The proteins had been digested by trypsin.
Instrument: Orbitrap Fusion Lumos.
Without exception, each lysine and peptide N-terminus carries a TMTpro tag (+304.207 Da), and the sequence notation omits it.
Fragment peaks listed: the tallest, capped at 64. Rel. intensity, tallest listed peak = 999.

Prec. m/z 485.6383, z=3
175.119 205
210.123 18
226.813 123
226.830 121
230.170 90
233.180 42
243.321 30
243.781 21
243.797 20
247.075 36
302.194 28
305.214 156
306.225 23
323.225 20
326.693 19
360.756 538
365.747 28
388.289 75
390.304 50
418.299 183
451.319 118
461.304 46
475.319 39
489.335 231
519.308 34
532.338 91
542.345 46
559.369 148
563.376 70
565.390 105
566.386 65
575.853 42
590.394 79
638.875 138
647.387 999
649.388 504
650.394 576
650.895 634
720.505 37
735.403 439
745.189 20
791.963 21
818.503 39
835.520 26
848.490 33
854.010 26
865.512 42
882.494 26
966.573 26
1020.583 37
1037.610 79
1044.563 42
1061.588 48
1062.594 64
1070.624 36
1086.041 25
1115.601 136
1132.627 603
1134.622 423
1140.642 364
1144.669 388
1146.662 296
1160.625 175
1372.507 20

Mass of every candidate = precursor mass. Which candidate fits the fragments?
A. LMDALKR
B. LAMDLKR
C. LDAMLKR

Option B: LAMDLKR. Looking at matched b and y ions, we get 8 for A, 10 for B and 8 for C.

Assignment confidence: near certain
Fragment assignments: y(1) at 175.119; tag ion at 305.214; y(3)^2 at 360.756; a(1) at 390.304; b(1) at 418.299; b(2) at 489.335; y(6)^2 at 519.308; y(2)-NH3 at 590.394; y(3) at 720.505; b(4) at 735.403; y(4)-NH3 at 818.503; b(5) at 848.490; y(5) at 966.573; y(6)-NH3 at 1020.583; y(6) at 1037.610